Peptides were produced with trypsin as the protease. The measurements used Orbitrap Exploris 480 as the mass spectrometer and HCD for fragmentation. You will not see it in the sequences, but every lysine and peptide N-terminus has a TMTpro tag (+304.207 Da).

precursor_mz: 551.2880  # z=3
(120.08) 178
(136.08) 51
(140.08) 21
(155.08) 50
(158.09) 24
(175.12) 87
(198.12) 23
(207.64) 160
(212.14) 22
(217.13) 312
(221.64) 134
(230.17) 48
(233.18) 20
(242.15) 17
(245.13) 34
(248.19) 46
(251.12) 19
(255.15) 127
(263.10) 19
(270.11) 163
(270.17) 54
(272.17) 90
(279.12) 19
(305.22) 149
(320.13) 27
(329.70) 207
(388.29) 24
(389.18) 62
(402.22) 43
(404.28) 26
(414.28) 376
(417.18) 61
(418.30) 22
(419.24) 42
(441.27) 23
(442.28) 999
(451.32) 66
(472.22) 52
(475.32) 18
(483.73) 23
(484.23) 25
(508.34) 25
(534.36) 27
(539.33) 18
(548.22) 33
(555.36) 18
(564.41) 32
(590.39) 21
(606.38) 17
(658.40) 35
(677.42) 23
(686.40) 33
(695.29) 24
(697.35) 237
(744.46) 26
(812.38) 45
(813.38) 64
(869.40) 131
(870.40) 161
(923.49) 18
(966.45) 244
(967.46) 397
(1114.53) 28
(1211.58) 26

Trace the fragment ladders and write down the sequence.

Since the precursor at m/z 551.2880 has charge 3+, its neutral mass is 1650.842 Da.

y ladder (C-terminus first), start = water + proton (19.018):
y1 175.12: +156.10 = R
y2 272.17: +97.05 = P
y3 419.24: +147.07 = F
y5 697.35: +278.11 = a gap that could be D + Y, or F + M
y6 812.38: +115.03 = D
y7 869.40: +57.02 = G
y8 966.45: +97.05 = P
Intact peptide (MH+) less the final y ion: 685.40 = an open gap

b series, reading in from the N-terminus, initial value a proton (1.007):
b1 442.28: +441.27 = H with the terminal +304.21
b2 539.33: +97.05 = P
b3 686.40: +147.07 = F

Result: HPFPGD<278.11>FPR, incomplete where a mass is shown.

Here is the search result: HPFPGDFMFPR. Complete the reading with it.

FM weighs 278.109, for the gap of 278.11.
The whole peptide comes to 1650.830 Da, against 1650.842 measured.

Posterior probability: 99%
Annotation:
ion	m/z
imm(F)	120.08
internal PG	155.08
y1-NH3	158.09
y1	175.12
internal PF-CO	217.13
b1^2	221.64
internal PF	245.13
internal FM-CO	251.12
y2-NH3	255.15
internal DF	263.10
internal PGD	270.11
b2^2	270.17
y2	272.17
internal FM	279.12
intact tag	305.22
internal GDF	320.13
y3-NH3	402.22
a1	414.28
internal FPGD	417.18
y3	419.24
b1	442.28
y8^2	483.73
y8^2 isotope	484.23
b2	539.33
internal PGDFM	548.22
a3	658.40
b3	686.40
internal PGDFMF	695.29
y5	697.35
y6	812.38
y7	869.40
y8	966.45